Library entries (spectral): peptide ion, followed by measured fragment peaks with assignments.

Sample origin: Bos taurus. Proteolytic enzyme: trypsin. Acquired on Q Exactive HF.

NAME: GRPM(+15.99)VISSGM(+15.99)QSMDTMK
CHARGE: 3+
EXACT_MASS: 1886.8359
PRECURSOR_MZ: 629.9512
m/z;Rel. Int.;Ion
130.087;0.22;y1-NH3
136.076;0.13;
147.113;0.38;y1
172.109;0.11;
189.125;0.10;
197.103;0.19;b2-NH3
200.103;0.39;
216.054;0.12;
235.143;0.10;
243.135;0.16;
257.534;0.13;
265.149;0.24;
278.154;0.19;y2
279.146;0.13;b5^2+
303.563;0.16;
311.134;0.14;
312.119;0.24;
314.172;0.14;
321.692;0.25;
329.145;0.70;
335.692;0.10;b6^2+
370.203;0.17;b7-H2O^2+
379.200;0.69;y3
397.209;0.21;
413.239;0.20;
424.218;0.42;
425.202;0.76;
442.229;1.00;b9-H2O^2+
458.217;0.27;b4
494.224;0.24;y4
496.276;0.17;
513.305;0.17;
523.289;0.28;
524.276;0.15;
529.291;0.34;a5
541.299;0.59;
556.766;0.13;
557.286;1.00;b5
603.278;0.13;
606.365;0.16;
611.335;0.11;
612.340;0.50;
613.562;0.12;
621.283;0.12;
625.266;0.29;y5
642.376;0.12;a6
644.299;0.14;
666.359;0.17;
670.363;0.56;b6
712.297;0.79;y6
757.403;0.27;b7
787.360;0.14;
822.344;0.17;y7-H2O
823.334;0.39;y7-NH3
840.358;0.49;y7
844.437;0.28;b8
901.457;0.55;b9
947.542;0.22;
980.419;0.13;y9-CH4SO
1019.360;0.12;
1067.468;0.13;
1154.480;0.17;y11-CH4SO
1218.484;0.18;y11
Certainty: very high

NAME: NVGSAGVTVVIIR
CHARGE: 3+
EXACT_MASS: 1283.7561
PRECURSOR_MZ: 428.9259
m/z;Rel. Int.;Ion
98.984;0.24;
99.055;0.20;
100.845;0.07;
102.091;0.11;
102.552;0.07;
108.569;0.07;
110.072;0.11;
112.087;0.09;imm. R-NH3
120.081;0.45;
126.079;0.08;
129.102;0.30;
130.086;0.16;
136.076;0.59;
137.166;0.09;
141.103;0.08;
142.302;0.07;
143.118;0.14;
147.113;0.14;
157.134;0.13;
169.098;0.09;
171.112;0.09;
173.128;0.27;
175.086;0.09;
175.119;0.67;y1
185.164;0.12;
186.123;0.56;a2
186.236;0.07;
191.048;0.13;
199.181;0.09;
201.124;0.21;
208.953;0.30;
214.119;0.21;b2
234.124;0.24;
244.165;0.11;
260.196;0.16;
272.172;0.49;
274.188;0.14;
288.203;0.25;y2
297.154;0.09;
303.562;0.18;
359.028;0.48;
372.188;0.09;
387.274;0.14;
398.761;0.12;
401.284;0.38;y3
417.899;0.22;
444.313;0.09;
455.302;0.98;y9-H2O^2+
456.317;0.22;
469.206;0.12;b6-NH3
500.356;1.00;y4
512.815;0.41;
586.346;0.10;
591.349;0.13;
599.423;0.30;y5
640.411;0.12;
667.465;0.11;
694.328;0.21;
700.473;0.31;y6
856.568;0.10;y8
Certainty: very high

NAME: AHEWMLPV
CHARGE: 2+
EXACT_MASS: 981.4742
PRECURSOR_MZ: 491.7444
m/z;Rel. Int.;Ion
70.066;0.50;imm. P
72.081;0.18;imm. V
76.067;0.03;
78.500;0.03;
84.045;0.04;imm. E-H2O
84.081;0.04;
84.988;0.03;
86.097;0.42;imm. L/I
86.102;0.05;
104.053;0.04;imm. M
110.071;0.07;imm. H
120.081;0.09;
129.102;0.07;
141.734;0.03;
143.117;0.04;
169.131;0.04;
175.119;0.04;
186.124;0.10;
187.145;0.03;
201.123;0.04;
209.105;0.06;b2
215.139;1.00;y2
215.161;0.06;
236.685;0.04;
290.138;0.05;
303.562;0.06;
309.426;0.03;
338.145;0.14;b3
428.261;0.12;
524.222;0.08;b4
627.271;0.06;a5
655.263;0.15;b5
752.676;0.04;
768.359;0.06;b6
Certainty: very high